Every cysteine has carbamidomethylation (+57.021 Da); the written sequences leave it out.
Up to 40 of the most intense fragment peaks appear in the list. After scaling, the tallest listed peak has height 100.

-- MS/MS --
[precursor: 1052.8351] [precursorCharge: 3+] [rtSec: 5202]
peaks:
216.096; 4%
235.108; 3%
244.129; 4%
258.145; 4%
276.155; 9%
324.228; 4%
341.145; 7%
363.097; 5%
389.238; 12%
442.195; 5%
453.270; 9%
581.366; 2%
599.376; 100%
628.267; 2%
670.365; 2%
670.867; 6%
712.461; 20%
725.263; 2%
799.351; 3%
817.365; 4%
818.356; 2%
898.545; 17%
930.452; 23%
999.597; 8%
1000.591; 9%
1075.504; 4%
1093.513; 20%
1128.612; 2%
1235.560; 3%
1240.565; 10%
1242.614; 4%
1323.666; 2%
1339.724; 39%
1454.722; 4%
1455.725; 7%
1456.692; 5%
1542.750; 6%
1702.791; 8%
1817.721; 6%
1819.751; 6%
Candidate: DKQTGSEALYFSQCSDPNETWLPLLEK [99%]
Mods: only the fixed ones | Molecular formula: C139H210N34O48S | Precursor error: +2.4 ppm | Bonds covered: 13 of 26 | Neutral mass: 3155.483 Da
Peak annotations:
- 216.096: int. SQ
- 235.108: int. FS
- 244.129: b2
- 258.145: y2-H2O
- 276.155: y2
- 324.228: int. LPL
- 341.145: int. PNE
- 363.097: int. CSD
- 389.238: y3
- 442.195: int. PNET
- 453.270: int. PLLE
- 581.366: y5-H2O
- 599.376: y5
- 628.267: int. PNETW
- 670.365: y11^2+
- 712.461: y6
- 799.351: b8-H2O
- 817.365: b8
- 898.545: y7
- 930.452: b9
- 999.597: y8
- 1075.504: b10-H2O
- 1093.513: b10
- 1128.612: y9
- 1240.565: b11
- 1339.724: y11

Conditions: Sample: Sordaria macrospora. Digestion was done with trypsin.